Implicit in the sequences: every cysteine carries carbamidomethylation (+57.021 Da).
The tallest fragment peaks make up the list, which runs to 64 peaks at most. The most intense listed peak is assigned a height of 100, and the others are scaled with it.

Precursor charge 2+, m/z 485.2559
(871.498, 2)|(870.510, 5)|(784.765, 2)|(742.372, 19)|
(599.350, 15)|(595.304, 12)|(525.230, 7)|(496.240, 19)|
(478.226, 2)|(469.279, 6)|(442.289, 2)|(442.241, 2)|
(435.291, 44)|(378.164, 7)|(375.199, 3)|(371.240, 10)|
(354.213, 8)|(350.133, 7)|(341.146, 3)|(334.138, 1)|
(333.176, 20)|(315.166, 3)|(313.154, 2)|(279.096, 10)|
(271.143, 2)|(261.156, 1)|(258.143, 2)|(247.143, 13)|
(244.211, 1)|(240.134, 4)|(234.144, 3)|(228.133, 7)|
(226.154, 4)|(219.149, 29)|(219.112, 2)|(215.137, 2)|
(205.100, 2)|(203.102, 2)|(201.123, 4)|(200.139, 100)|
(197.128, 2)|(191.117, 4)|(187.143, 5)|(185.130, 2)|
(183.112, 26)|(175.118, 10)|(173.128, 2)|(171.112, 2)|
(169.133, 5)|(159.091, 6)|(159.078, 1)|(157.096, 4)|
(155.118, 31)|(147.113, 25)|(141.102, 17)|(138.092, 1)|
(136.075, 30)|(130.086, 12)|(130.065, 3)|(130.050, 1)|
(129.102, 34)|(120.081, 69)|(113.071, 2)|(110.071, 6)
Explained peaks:
* 147.113 = y1 +K
* 333.176 = y3 +DA
* 496.240 = y4 +Y
* 595.304 = y5 +V
* 742.372 = y6 +F
* 228.133 = b2 +NI
* 375.199 = b3 +F
* 129.102 = y1-18
* 130.086 = y1-17
* 201.123 = y2-17
* 315.166 = y3-18
* 478.226 = y4-18
* 200.139 = a2
* 219.149 = internal-FV-28
* 247.143 = internal-FV
* 279.096 = internal-YD
* 350.133 = internal-YDA
* 378.164 = internal-VYD
* 525.230 = internal-FVYD
* 120.081 = immonium F
* 136.075 = immonium Y
Leading candidate: NIFVYDAK
Match confidence: confident
Modified residues: none | Chemical formula: C46H68N10O13 | Calculated monoisotopic mass: 968.4967 Da | Precursor mass error: +0.5 ppm | Explained intensity: 62% | Protein match: Uncharacterized protein (HMPREF9195_01140, A0AA87NM04) | Position in protein: 153-160 | Measured neutral mass: 968.497 Da

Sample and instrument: The sample: material: cell pellet. Enzyme: trypsin. These spectra were measured on Q Exactive.